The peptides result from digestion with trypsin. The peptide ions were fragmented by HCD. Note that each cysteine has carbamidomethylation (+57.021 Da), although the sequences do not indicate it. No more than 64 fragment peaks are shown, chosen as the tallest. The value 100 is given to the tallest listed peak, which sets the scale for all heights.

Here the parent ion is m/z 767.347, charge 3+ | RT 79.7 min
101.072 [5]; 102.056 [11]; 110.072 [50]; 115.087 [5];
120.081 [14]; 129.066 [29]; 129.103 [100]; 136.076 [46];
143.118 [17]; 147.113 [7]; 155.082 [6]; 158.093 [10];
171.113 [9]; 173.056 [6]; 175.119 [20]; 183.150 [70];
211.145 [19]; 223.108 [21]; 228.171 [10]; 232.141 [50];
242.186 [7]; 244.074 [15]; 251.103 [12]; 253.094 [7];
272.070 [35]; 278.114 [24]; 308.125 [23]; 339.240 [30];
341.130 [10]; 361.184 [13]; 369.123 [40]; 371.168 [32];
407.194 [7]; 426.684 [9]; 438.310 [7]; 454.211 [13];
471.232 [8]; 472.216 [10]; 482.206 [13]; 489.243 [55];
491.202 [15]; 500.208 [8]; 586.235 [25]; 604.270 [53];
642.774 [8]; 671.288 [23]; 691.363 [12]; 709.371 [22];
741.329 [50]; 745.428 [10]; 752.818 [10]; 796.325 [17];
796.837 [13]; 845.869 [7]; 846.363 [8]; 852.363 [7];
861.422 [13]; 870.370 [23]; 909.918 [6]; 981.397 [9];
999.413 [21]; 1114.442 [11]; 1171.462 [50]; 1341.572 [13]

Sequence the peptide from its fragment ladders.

At charge 3+, a precursor m/z of 767.347 gives a neutral mass of 2299.019 Da.

The y ions, taken from the C-terminus, build up from water plus a proton (19.018):
y1 175.119: +156.101 = R
y2 232.141: +57.022 = G
y3 361.184: +129.043 = E
y4 489.243: +128.059 = Q
y5 604.270: +115.027 = D
y6 741.329: +137.059 = H
y7 870.370: +129.041 = E
y8 999.413: +129.043 = E
y9 1114.442: +115.029 = D
y10 1171.462: +57.020 = G
y12 1341.572: +170.110 = a gap consistent with A + V, or G + L/I
Step from the last y ion to MH+: 958.45 = an unresolved gap

b-ion ladder, read starting at the N-terminus, from a single proton (1.007):
b? 272.070: +271.063 = an unresolved gap
b? 369.123: +97.053 = P
b? 482.206: +113.083 = L/I
b? 709.371: +227.165 = a gap consistent with K + V

From b 709.371, y 1341.572 and the neutral mass: 250.09 = a gap consistent with S + Y

Combined: [271.063]PL[227.165][250.09][170.110]GDEEHDQEGR. These steps give only the mass of each gap. I and L are not distinguished.

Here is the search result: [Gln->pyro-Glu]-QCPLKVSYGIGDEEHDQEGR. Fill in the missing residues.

- [Gln->pyro-Glu]-QC[Carbamidomethyl]: calculated 271.063, observed 271.063
- KV: calculated 227.163, observed 227.165
- SY: calculated 250.095, observed 250.09
- GI: calculated 170.106, observed 170.110
The peptide's calculated mass is 2299.018 Da.

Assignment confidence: 99%
Peak assignments: 175.119 [y1]; 232.141 [y2]; 361.184 [y3]; 489.243 [y4]; 604.270 [y5]; 741.329 [y6]; 371.168 [y6²⁺]; 870.370 [y7]; 999.413 [y8]; 500.208 [y8²⁺]; 1114.442 [y9]; 1171.462 [y10]; 586.235 [y10²⁺]; 642.774 [y11²⁺]; 1341.572 [y12]; 671.288 [y12²⁺]; 752.818 [y13²⁺]; 845.869 [y15²⁺]; 909.918 [y16²⁺]; 272.070 [b2]; 369.123 [b3]; 482.206 [b4]; 709.371 [b6]; 158.093 [y1-NH3]; 471.232 [y4-H2O]; 472.216 [y4-NH3]; 852.363 [y7-H2O]; 426.684 [y7-H2O²⁺]; 981.397 [y8-H2O]; 491.202 [y8-H2O²⁺]; 691.363 [b6-H2O]; 244.074 [a2]; 341.130 [a3]; 454.211 [a4]; 143.118 [internal-GI-CO]; 171.113 [internal-GI]; 173.056 [internal-GD]; 183.150 [internal-PL-CO]; 211.145 [internal-PL]; 223.108 [internal-SY-CO]; 228.171 [internal-KV]; 242.186 [internal-LK]; 251.103 [internal-SY]; 253.094 [internal-HD]; 308.125 [internal-SYG]; 339.240 [internal-PLK]; 407.194 [internal-VSYG]; 438.310 [internal-PLKV]; 101.072 [Imm-Q]; 102.056 [Imm-E]; 110.072 [Imm-H]; 136.076 [Imm-Y]